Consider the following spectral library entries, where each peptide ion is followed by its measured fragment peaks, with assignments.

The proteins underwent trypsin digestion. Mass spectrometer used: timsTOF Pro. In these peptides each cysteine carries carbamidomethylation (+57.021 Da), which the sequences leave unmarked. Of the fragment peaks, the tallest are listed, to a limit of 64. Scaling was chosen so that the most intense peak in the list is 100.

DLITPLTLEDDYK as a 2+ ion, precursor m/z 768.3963
201.121,4 a2+;
215.136,1 internal IT;
229.116,4 b2+;
294.177,2 internal ITP-H2O;
298.183,1;
310.174,5 y2+;
312.190,4 internal ITP;
314.204,1 a3+;
328.219,1 internal LIT;
342.200,9 b3+;
356.217,1;
395.227,1;
425.200,4 y3+;
425.236,3 b4-H2O+;
425.272,2 internal LITP;
443.247,16 b4+;
473.185,2 internal LEDD;
522.290,1 b5-H2O+;
526.319,1;
540.227,8 y4+;
554.315,3 internal PLTLE;
574.235,3;
635.368,1 b6-H2O+;
645.329,1 y11-H2O++;
651.258,2 y5-H2O+;
655.364,2;
669.270,12 y5+;
669.343,3 internal PLTLED;
738.360,1;
766.357,2;
770.393,2;
782.353,13 y6+;
784.367,13;
865.392,3 y7-H2O+;
883.402,30 y7+;
919.438,2;
947.431,3;
996.485,11 y8+;
1075.526,10 y9-H2O+;
1093.536,100 y9+;
1150.559,3;
1176.572,2 y10-H2O+;
1194.584,45 y10+;
1290.662,2;
1307.665,5 y11+;
1517.768,6
Reliability: 99%

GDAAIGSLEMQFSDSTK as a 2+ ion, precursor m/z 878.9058
315.126,44 b4+;
375.200,9;
383.190,11;
400.219,11 a5+;
428.214,15 b5+;
485.234,9 b6+;
487.247,19;
487.259,9;
514.253,9;
526.165,9;
533.270,11;
537.253,17 y5+;
554.261,7 b7-H2O+;
587.174,11;
601.291,11;
614.325,10;
615.169,65;
615.289,100;
615.332,11;
625.304,10;
632.339,16;
637.243,32;
637.331,8;
651.327,9;
665.307,8 y12++;
684.317,27 y6+;
685.348,7 b8+;
686.329,24;
688.325,23;
700.258,30;
728.253,12;
729.250,35;
750.858,8;
775.353,7;
795.368,17;
795.402,10;
812.379,36 y7+;
835.389,19;
861.383,7;
930.443,13;
943.417,46 y8+;
963.445,10;
1027.496,39;
1028.501,90;
1072.459,30 y9+;
1073.448,14;
1074.503,8;
1126.510,22;
1140.460,15;
1185.538,11 y10+;
1225.583,31;
1272.575,9 y11+;
1273.581,16;
1329.595,72 y12+;
1354.651,11;
1442.679,31 y13+;
1513.734,12 y14+;
1648.598,20;
1738.799,27;
1739.675,25;
1756.823,81;
1756.841,85;
1757.661,12;
1996.994,10
Reliability: 99%

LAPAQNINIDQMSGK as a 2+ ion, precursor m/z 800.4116
297.152,1 internal PAQ;
383.200,1;
394.169,1;
411.197,4 internal PAQN;
422.205,3 y4+;
496.211,1;
507.250,1;
517.333,2;
524.282,5 internal PAQNI;
533.270,2;
550.261,2 y5+;
602.258,1;
615.301,1 y11-H2O++;
621.296,3;
638.325,2 internal PAQNIN;
651.812,2;
665.292,7 y6+;
690.834,2;
699.338,4 y13-H2O++;
699.836,8 y13-NH3++;
752.409,1;
778.371,5 y7+;
791.890,3 parent-NH3++;
792.348,2;
792.402,4;
802.380,3;
866.439,1;
873.496,1;
892.415,16 y8+;
892.450,1;
1005.497,6 y9+;
1005.529,1;
1061.496,1;
1119.538,7 y10+;
1230.578,5 y11-NH3+;
1247.596,2;
1247.606,2 y11+;
1318.640,2 y12+;
1326.624,1;
1415.691,100 y13+;
1415.715,3;
1417.685,2;
1467.720,4;
1486.731,10 y14+;
1565.728,1;
1597.750,2;
1599.818,10 parent+;
1600.656,4
Reliability: 99%